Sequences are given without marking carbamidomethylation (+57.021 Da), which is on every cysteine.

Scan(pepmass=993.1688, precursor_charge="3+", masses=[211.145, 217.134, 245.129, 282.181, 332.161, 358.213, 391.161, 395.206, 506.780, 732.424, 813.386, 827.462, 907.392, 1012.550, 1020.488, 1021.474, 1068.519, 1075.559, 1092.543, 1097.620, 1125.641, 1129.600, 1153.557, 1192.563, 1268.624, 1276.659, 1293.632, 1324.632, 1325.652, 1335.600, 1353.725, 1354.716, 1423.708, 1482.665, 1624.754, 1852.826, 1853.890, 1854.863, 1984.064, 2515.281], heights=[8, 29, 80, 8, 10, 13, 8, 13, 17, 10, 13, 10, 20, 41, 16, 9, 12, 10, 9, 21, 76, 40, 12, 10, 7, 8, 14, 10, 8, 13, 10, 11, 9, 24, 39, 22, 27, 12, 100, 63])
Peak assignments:
m/z 395.206: y3
m/z 907.392: y7
m/z 1020.488: y8
m/z 1192.563: y10
m/z 1293.632: y11
m/z 1624.754: y14
m/z 1852.826: y16
m/z 1268.624: y23²⁺
m/z 827.462: b8
m/z 1012.550: b10
m/z 506.780: b10²⁺
m/z 1125.641: b11
m/z 1353.725: b13
m/z 332.161: internal-PSF
Putative IDs:
#1 RVVSTGVQQGIPMPSFTTALSFYDGYR [90%]
Chemical formula: C134H205N35O40S | Precursor mass error: +1.4 ppm | Share of listed intensity explained: 35% | Bond coverage: 10 of 26 | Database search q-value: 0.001 | Protein: 6-phosphogluconate dehydrogenase, decarboxylating (pgd, F1Q883) | Position in protein: 436-462 | Neutral mass: 2976.485 Da

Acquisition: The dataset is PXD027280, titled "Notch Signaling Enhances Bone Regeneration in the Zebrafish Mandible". The origin of the sample is Danio rerio. Recorded for this sample: material: regenerating mandible tissue. For digestion, trypsin was used. The spectra were recorded on Q Exactive HF. Charge deconvolution was applied to those fragments whose charge was readable.